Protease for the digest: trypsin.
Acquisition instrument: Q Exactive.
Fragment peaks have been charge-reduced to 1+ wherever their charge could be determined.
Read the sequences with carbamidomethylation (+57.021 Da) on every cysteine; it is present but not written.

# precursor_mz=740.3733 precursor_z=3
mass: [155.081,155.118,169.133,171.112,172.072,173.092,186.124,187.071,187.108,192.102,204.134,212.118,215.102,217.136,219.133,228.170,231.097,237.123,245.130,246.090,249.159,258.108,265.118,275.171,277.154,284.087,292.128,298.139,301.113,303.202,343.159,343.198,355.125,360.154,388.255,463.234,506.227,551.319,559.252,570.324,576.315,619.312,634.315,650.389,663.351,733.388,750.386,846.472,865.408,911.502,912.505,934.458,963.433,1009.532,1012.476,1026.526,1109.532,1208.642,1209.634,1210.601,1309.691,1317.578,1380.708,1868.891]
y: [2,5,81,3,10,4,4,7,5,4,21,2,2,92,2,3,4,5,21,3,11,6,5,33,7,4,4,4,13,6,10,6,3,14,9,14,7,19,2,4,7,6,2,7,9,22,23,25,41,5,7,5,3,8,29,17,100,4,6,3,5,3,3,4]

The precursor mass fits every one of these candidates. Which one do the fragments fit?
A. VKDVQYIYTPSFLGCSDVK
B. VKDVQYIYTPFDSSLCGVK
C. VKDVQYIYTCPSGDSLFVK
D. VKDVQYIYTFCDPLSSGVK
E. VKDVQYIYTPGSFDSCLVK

Best fit: B
Count the b and y ions that match: 10 for A, 14 for B, 8 for C, 9 for D and 9 for E.

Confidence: high, 90%
Alternative assignments: VKDVQYIYTPFDSSLCVGK [very low, 5%]
Peaks accounted for (top candidate): b2 (228.170), b5-NH3++ (277.154), y3 (303.202), internal DVQ (343.159), b3 (343.198), internal PFD (360.154), y4 (463.234), internal DVQY (506.227), b5 (570.324), y5 (576.315), y6 (663.351), b6 (733.388), y7 (750.386), b7 (846.472), y8 (865.408), b8 (1009.532), y9 (1012.476), y10 (1109.532)